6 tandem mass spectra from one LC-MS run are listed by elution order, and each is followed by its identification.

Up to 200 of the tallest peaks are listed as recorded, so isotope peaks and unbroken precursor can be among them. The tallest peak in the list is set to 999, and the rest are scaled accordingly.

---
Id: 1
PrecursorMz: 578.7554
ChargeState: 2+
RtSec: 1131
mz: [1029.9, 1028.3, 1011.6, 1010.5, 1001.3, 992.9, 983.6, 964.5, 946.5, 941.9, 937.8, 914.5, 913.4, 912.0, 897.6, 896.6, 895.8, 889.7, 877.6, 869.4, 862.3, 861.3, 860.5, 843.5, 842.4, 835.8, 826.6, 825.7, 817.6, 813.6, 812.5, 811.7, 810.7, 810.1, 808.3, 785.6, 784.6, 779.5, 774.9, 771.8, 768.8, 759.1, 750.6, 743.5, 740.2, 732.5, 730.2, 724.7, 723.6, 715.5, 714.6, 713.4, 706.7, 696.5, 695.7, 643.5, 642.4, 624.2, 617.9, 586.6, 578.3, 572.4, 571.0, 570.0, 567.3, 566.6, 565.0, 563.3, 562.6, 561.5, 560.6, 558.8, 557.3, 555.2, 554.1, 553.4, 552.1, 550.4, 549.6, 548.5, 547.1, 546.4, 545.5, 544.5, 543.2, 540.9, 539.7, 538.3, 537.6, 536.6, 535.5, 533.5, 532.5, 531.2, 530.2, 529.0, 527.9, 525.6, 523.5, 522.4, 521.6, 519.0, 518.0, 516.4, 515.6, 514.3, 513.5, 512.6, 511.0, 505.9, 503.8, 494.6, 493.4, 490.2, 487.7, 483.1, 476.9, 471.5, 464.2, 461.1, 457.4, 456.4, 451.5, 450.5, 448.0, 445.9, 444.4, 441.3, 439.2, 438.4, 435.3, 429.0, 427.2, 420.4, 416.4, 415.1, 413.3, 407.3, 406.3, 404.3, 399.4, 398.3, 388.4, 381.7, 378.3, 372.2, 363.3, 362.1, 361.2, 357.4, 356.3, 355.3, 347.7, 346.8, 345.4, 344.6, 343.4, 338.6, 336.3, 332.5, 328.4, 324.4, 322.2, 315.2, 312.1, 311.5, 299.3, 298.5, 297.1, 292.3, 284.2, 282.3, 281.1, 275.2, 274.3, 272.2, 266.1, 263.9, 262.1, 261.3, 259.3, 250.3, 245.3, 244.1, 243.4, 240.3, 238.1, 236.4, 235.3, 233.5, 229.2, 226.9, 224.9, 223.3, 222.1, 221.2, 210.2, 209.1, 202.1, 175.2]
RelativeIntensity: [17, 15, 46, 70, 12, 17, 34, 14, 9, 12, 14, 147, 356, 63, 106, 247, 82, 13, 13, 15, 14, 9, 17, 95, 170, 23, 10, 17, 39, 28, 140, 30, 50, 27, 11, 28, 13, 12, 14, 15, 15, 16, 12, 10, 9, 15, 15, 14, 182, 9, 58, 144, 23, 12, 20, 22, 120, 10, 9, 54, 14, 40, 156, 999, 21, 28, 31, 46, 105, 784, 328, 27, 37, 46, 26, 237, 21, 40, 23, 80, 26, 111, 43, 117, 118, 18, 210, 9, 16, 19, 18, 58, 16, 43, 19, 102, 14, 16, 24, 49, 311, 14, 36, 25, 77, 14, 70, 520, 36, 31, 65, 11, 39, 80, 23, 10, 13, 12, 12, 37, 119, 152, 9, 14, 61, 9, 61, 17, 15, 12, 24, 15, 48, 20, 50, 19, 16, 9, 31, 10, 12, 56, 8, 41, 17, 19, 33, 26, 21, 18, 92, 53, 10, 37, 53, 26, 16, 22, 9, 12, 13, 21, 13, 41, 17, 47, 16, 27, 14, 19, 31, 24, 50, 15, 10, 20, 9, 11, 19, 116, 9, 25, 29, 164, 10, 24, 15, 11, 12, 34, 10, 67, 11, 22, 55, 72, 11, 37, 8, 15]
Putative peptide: DQAEEWHNK, 99%
Peak labels:
b_2: 244.1
y_2: 261.3
b_3: 315.2
y_3: 398.3
y_3 iso1: 399.4
b_4-NH3: 427.2
y_8++: 521.6
y_4-NH3: 567.3
p-H2O++: 570.0
y_5: 713.4
y_6: 842.4
y_6 iso1: 843.5
y_7: 913.4
y_7 iso1: 914.5
b_8: 1010.5
b_8 iso1: 1011.6

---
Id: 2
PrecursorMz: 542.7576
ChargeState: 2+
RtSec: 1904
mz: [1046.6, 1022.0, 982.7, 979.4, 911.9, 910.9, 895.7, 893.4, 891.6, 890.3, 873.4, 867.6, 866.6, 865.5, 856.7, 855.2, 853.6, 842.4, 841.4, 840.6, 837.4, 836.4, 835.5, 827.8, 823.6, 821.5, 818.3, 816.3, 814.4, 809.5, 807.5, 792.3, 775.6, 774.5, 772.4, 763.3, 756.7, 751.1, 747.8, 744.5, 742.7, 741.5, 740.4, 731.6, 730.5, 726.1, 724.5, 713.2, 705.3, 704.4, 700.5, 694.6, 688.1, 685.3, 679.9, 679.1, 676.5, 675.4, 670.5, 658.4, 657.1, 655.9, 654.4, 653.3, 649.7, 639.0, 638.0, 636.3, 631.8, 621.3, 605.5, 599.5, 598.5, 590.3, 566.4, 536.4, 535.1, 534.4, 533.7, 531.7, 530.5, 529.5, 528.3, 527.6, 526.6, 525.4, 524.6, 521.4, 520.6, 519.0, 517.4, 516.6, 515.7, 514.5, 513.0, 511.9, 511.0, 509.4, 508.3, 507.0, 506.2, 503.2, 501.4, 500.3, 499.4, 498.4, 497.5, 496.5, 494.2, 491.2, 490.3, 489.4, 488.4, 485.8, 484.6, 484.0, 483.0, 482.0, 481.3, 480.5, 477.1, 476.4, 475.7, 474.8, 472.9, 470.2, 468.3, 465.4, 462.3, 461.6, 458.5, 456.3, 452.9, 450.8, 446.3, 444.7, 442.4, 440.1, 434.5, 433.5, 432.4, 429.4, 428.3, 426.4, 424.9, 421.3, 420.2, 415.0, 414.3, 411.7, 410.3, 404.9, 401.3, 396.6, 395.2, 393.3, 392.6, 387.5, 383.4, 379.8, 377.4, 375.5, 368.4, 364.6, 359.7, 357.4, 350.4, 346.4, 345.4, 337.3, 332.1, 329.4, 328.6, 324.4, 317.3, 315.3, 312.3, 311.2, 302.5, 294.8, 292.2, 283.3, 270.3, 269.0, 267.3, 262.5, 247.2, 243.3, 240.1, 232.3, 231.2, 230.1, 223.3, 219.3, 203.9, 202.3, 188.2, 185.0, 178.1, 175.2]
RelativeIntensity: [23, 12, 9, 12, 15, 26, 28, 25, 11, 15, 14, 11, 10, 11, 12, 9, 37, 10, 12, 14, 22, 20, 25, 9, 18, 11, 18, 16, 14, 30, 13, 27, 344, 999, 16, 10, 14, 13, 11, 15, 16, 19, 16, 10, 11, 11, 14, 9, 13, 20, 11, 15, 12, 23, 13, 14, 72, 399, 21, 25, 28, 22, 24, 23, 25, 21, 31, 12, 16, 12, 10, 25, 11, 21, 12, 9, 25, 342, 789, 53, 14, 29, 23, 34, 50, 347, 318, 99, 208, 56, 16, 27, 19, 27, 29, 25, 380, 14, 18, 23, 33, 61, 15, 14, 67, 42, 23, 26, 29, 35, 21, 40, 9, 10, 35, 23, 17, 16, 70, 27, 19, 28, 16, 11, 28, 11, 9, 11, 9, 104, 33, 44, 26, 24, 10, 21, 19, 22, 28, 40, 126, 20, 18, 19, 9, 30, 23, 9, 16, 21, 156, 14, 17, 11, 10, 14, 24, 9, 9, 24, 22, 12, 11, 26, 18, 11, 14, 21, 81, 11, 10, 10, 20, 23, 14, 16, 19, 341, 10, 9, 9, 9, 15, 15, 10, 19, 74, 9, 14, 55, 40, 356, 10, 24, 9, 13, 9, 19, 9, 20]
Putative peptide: YM[+15.9949]VENSLGR, 99%
Peak labels:
y_2: 232.3
b_2: 311.2
y_3: 345.4
b_3: 410.3
y_4: 432.4
y_4 iso1: 433.5
y_8++: 461.6
y_5-H2O: 528.3
p-H2O++: 533.7
b_5: 653.3
y_6-NH3: 658.4
y_6: 675.4
y_6 iso1: 676.5
y_7: 774.5
y_7 iso1: 775.6
b_7-H2O: 835.5
b_7: 853.6
b_8-NH3: 893.4

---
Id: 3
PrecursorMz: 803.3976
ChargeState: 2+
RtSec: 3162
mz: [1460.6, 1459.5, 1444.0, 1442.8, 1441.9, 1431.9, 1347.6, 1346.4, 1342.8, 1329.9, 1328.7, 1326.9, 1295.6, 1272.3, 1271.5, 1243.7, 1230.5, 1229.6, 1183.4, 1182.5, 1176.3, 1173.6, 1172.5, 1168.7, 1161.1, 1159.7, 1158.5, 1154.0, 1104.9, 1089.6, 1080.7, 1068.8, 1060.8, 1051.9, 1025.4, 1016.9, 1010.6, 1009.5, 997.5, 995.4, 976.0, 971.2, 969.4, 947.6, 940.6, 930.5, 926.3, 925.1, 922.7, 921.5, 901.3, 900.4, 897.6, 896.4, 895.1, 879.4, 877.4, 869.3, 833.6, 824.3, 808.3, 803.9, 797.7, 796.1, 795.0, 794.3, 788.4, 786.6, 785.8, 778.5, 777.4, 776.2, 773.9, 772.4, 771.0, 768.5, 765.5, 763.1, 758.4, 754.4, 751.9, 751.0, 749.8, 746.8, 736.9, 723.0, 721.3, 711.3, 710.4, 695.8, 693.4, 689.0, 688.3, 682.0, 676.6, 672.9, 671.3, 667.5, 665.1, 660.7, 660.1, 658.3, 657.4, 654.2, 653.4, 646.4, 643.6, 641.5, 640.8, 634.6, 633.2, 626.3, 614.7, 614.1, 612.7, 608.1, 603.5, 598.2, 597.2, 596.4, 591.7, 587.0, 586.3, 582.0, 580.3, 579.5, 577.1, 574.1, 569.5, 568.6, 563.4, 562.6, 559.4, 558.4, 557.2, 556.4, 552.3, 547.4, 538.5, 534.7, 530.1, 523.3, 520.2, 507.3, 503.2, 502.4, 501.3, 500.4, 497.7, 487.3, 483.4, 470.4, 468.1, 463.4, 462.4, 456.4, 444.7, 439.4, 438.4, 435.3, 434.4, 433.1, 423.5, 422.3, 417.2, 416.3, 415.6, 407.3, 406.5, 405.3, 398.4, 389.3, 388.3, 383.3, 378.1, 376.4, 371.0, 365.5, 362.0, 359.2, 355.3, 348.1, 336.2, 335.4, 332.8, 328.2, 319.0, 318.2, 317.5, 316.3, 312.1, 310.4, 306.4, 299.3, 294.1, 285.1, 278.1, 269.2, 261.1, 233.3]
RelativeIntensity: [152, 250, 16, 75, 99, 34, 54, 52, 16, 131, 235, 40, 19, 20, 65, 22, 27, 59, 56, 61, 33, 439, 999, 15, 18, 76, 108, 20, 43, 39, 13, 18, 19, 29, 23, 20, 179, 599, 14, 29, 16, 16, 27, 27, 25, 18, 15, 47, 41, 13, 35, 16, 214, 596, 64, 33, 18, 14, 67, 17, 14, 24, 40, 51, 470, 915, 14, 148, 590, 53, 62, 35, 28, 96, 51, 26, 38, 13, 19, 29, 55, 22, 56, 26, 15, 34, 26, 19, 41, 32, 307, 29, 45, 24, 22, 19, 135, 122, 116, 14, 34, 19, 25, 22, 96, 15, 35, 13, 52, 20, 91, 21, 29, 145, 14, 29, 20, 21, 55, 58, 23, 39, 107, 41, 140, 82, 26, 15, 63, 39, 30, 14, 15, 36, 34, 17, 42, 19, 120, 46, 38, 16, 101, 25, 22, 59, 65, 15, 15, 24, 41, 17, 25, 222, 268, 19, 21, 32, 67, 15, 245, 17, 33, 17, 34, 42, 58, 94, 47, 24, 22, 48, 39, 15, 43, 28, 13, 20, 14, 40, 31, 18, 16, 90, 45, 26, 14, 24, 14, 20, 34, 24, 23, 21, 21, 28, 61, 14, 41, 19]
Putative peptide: YNGVYITQEDYIK, 99%
Peak labels:
b_2-NH3: 261.1
b_2: 278.1
b_3-NH3: 318.2
b_3: 335.4
b_4: 434.4
b_4 iso1: 435.3
y_4-H2O: 520.2
y_4: 538.5
b_5-NH3: 580.3
y_11++: 665.1
y_5: 667.5
b_6-NH3: 693.4
b_6: 710.4
b_6 iso1: 711.3
y_6-H2O: 777.4
p-H2O++: 794.3
y_7: 896.4
y_8: 1009.5
y_8 iso1: 1010.6
y_9: 1172.5
y_9 iso1: 1173.6
y_11: 1328.7
b_12: 1459.5
b_12 iso1: 1460.6

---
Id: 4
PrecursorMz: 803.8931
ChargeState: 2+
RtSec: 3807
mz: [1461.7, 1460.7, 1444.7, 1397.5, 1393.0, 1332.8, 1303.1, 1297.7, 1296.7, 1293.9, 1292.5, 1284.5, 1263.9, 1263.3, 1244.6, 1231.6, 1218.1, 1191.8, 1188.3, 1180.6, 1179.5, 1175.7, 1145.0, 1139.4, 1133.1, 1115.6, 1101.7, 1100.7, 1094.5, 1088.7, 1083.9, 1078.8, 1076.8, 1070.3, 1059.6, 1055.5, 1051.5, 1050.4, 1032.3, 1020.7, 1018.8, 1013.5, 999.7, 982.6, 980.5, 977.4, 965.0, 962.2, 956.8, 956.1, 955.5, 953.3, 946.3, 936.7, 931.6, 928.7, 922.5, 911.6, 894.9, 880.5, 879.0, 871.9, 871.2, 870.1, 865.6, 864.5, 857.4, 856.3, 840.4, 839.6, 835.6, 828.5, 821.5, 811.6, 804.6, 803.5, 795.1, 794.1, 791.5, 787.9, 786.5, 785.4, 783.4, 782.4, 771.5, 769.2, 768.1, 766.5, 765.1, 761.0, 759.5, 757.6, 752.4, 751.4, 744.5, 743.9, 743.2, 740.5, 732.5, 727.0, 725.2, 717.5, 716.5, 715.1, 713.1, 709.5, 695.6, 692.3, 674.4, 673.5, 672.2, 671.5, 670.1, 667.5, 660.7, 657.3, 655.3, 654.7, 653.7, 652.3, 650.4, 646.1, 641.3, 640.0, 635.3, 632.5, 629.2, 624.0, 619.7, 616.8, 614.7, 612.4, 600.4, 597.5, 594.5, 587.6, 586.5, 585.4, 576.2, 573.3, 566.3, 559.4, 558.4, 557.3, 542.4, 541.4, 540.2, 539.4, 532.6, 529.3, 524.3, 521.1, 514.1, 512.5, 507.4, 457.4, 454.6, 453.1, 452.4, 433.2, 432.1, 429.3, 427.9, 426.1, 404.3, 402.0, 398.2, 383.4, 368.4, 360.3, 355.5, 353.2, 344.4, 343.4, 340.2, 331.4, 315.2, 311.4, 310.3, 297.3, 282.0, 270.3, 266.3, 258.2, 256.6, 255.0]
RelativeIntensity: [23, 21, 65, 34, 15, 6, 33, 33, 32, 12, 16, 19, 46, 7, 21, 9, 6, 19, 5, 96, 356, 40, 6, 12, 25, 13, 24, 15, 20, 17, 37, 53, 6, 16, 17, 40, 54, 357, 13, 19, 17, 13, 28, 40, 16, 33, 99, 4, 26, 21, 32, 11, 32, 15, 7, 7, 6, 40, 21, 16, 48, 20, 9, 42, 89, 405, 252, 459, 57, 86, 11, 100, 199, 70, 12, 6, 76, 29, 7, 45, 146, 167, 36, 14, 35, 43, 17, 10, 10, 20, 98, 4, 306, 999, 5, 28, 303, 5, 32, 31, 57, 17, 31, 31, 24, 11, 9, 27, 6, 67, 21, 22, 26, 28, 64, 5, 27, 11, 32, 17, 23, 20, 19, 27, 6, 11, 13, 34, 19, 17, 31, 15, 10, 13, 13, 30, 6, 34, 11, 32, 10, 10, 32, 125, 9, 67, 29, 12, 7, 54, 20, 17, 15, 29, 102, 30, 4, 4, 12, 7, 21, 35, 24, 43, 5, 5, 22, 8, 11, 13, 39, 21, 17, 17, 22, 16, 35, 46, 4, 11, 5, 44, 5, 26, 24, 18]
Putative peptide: SNIIEWIPM[+15.9949]SGSEK, 99%
Peak labels:
y_2-H2O: 258.2
b_3: 315.2
y_5: 507.4
a_5: 529.3
b_5-NH3: 540.2
b_5: 557.3
b_5 iso1: 558.4
b_6: 743.2
y_7: 751.4
y_7 iso1: 752.4
a_7: 828.5
b_7-NH3: 839.6
b_7-NH3 iso1: 840.4
b_7: 856.3
b_7 iso1: 857.4
y_8: 864.5
y_8 iso1: 865.6
y_9: 1050.4
y_9 iso1: 1051.5
y_10: 1179.5
y_10 iso1: 1180.6
b_11: 1244.6
b_13: 1460.7
b_13 iso1: 1461.7

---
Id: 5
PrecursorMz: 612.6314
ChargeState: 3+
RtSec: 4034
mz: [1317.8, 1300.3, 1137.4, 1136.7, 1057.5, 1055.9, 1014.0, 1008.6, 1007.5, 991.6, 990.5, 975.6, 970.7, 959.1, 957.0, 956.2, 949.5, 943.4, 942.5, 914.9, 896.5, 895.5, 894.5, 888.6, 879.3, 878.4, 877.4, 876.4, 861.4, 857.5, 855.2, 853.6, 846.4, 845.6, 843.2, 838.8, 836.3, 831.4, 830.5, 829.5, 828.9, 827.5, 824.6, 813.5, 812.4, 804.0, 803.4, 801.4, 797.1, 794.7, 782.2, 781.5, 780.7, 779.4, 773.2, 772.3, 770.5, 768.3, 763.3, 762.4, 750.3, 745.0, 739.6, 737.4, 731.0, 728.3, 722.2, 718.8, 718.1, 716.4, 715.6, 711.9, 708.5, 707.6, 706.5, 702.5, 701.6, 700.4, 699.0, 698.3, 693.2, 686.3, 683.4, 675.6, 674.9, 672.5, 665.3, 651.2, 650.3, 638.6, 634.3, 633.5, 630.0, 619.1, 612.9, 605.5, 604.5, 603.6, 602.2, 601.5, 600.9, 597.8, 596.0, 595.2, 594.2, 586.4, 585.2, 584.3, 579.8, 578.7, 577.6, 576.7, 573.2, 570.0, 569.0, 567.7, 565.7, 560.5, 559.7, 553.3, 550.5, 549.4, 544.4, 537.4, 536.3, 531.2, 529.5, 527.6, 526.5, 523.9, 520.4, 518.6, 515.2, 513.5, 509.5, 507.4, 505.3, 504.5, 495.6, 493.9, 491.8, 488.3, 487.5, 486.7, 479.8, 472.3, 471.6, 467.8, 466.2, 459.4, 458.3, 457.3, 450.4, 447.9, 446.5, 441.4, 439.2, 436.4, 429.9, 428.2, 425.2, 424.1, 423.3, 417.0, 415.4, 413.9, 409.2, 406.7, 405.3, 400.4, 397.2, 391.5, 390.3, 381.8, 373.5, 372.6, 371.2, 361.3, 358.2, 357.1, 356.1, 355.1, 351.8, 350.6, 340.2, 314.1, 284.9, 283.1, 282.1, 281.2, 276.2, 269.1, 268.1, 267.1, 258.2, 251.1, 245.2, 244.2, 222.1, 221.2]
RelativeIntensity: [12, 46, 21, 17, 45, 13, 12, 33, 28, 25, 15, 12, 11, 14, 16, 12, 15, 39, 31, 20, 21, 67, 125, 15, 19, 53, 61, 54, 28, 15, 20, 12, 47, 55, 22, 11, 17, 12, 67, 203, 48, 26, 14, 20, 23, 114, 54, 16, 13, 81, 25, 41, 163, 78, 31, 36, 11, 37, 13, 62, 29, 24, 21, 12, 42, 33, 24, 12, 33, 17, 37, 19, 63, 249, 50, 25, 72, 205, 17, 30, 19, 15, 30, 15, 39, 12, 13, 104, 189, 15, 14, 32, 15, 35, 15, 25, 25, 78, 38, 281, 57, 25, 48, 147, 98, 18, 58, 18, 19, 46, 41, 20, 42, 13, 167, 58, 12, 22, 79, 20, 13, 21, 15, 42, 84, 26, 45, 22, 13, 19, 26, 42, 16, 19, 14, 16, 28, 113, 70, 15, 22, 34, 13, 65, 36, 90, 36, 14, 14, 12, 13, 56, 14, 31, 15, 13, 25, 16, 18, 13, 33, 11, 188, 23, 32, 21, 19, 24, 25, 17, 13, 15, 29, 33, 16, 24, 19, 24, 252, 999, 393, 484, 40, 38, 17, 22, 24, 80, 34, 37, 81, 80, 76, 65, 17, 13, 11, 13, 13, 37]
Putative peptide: MVEQIVELDENLM[+15.9949]EK, 99%
Peak labels:
y_4++: 269.1
y_2: 276.2
y_3: 423.3
b_4: 488.3
y_8++: 504.5
y_4: 536.3
y_9++: 569.0
b_10++: 594.2
b_5: 601.5
y_5: 650.3
y_5 iso1: 651.2
b_6: 700.4
b_6 iso1: 701.6
b_12++: 707.6
y_6: 779.4
b_13++: 780.7
y_13-H2O++: 794.7
b_7: 829.5
b_7 iso1: 830.5
y_7: 894.5
y_7 iso1: 895.5
b_8: 942.5
y_8: 1007.5

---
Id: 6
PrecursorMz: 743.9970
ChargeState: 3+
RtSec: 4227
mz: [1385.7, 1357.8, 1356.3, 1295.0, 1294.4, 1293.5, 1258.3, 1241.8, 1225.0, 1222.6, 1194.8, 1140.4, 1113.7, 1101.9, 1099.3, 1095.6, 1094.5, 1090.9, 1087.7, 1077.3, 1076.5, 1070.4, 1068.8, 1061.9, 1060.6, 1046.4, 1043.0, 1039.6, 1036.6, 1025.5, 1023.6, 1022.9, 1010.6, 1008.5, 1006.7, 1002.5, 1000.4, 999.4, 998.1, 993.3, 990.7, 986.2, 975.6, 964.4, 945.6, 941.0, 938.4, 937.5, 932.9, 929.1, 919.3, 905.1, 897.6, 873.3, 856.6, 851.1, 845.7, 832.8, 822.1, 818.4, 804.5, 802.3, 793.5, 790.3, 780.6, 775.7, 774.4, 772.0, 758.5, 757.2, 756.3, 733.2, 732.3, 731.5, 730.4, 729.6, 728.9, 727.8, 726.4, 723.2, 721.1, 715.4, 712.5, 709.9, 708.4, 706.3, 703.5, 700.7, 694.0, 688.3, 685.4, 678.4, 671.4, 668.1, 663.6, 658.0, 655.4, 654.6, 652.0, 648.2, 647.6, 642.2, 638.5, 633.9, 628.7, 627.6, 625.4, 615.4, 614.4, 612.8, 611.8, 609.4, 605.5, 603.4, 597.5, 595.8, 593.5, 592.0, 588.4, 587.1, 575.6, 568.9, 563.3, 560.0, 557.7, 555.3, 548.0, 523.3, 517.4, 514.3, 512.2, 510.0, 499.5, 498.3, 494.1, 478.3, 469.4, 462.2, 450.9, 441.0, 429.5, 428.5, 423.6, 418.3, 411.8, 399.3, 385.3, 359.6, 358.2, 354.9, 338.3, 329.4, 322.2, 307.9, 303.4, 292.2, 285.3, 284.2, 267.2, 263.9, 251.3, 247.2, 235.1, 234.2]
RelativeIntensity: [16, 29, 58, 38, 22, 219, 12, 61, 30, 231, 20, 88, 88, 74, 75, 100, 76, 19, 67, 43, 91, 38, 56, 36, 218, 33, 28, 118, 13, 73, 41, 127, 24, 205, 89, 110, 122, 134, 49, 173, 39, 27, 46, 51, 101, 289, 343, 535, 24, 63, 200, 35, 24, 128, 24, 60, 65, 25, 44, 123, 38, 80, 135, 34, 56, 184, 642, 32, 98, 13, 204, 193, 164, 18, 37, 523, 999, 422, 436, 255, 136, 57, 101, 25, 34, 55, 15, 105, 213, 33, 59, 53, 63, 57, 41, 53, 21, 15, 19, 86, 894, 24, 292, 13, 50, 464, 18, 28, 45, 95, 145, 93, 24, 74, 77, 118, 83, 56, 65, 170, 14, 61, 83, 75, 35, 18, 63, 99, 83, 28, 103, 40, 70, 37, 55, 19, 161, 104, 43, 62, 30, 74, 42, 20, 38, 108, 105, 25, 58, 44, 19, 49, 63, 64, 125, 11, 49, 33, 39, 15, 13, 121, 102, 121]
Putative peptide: IIGDNTDMYAQAYFDYDSK, 99%
Peak labels:
y_2: 234.2
b_3: 284.2
b_4: 399.3
y_7++: 469.4
y_4 or b_9++: 512.2
y_5-H2O: 609.4
b_11++: 611.8
b_6: 614.4
y_5: 627.6
y_5 iso1: 628.7
b_12-H2O++: 638.5
b_12++: 647.6
b_13++: 728.9
y_6: 774.4
b_14-H2O++: 793.5
b_14++: 802.3
y_7: 937.5
y_7 iso1: 938.4
b_17++: 999.4
y_17++: 1002.5
y_8: 1008.5
b_9: 1023.6
b_10: 1094.5
b_11: 1222.6

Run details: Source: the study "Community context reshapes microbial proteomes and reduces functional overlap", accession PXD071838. Pellets sonicated, supernatant proteins enriched with StrataClean beads; SDS-PAGE lanes cut and in-gel digested (pairwise pellets: S-Trap plus basic pH RP fractionation). C18 nanoLC 100 min gradient, CID on LTQ Orbitrap, Orbitrap Velos Pro or Orbitrap Elite. Digestion was done with trypsin. Fragmentation: CID. Fragment m/z values are accurate only to about 0.5.